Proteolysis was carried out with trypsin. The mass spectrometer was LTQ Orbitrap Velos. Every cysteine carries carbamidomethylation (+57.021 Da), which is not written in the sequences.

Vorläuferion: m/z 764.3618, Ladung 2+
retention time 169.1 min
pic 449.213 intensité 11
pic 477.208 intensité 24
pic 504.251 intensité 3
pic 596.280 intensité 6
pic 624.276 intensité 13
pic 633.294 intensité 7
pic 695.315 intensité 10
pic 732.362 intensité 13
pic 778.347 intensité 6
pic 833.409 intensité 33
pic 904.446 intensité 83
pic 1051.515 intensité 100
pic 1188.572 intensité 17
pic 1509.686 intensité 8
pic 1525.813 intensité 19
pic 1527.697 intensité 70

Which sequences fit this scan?
[Gln->pyro-Glu]-QDIHFATVESNQR (prob. 99%)

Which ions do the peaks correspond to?
449.213 a4
477.208 b4
504.251 y4
596.280 a5
624.276 b5
633.294 y5
695.315 b6
732.362 y6
778.347 b7-H2O
833.409 y7
904.446 y8
1051.515 y9
1188.572 y10